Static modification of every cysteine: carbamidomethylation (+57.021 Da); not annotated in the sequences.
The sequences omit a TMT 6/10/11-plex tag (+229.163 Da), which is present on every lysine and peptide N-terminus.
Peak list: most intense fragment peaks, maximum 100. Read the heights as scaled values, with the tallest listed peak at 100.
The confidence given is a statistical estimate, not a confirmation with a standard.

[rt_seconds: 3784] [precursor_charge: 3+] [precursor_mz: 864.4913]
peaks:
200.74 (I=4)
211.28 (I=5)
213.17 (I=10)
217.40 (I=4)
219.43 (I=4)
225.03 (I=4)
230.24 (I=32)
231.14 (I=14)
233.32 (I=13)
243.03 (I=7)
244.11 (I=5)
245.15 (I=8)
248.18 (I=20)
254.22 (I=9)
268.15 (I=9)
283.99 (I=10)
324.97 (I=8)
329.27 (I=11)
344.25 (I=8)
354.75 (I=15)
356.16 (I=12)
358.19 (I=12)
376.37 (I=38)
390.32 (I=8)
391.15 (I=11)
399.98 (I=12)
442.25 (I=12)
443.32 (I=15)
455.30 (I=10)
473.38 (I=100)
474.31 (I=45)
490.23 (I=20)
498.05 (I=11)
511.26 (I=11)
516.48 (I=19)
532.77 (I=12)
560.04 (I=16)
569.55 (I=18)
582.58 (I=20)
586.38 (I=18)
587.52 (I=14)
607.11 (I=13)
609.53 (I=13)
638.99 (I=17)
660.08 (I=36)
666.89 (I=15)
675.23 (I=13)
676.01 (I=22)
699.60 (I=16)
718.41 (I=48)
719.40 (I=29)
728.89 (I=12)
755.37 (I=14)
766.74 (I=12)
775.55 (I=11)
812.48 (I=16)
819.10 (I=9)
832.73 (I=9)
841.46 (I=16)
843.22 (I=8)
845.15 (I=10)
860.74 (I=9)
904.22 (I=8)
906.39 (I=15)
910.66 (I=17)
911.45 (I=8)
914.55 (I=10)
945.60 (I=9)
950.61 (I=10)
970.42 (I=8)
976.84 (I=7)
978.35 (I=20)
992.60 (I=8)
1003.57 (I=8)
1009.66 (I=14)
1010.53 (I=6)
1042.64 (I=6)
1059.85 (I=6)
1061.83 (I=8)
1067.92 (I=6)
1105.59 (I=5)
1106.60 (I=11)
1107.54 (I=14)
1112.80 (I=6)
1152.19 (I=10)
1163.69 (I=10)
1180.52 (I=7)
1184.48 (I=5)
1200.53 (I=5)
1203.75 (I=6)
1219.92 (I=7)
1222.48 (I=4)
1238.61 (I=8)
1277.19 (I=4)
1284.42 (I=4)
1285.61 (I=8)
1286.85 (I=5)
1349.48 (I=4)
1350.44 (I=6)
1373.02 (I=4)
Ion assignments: 376.37 = y1 +K, 473.38 = y2 +P, 586.38 = y3 +L, 699.60 = y4 +L, 812.48 = y5 +I, 1042.64 = y7 +MV, 329.27 = b1 +V, 442.25 = b2 +L, 718.41 = b4 +EM(ox), 978.35 = b6 +PY, 1106.60 = b7 +Q, 1163.69 = b8 +G, 1349.48 = b10 +GE, 675.23 = b10²⁺, 775.55 = b12²⁺ +LS, 1003.57 = b16²⁺, 358.19 = y1-H2O, 455.30 = y2-H2O, 1112.80 = y8-NH3, 719.40 = b4 M+1
Proposed sequence: VLEM(ox)PYQGGELSMVILLPK (prob. 99%)
Molecular formula: C113[13C]8H201N23[15N]2O32S2
Precursor mass error: +0.0 ppm
Matched intensity: 31%
Backbone bonds with an ion: 13 of 18
Order not shown by the fragments: E3-M4, P5-Y6, G9-E10, L11-S12, M13-V14

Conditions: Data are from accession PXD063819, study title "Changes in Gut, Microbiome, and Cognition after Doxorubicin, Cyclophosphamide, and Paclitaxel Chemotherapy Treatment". The sample analysed here came from Mus musculus. Mice were treated with chemotherapy (doxorubicin, cyclophosphamide and paclitaxel) to relate intestinal inflammation, gut microbiome changes and cognitive changes. Proteins were quantified in one TMT multiplex combining treated and control samples, split into basic-pH super-fractions. The peptides come from proteins digested with trypsin. The instrument in this experiment was Orbitrap Eclipse. Fragment tolerance: 0.5 m/z.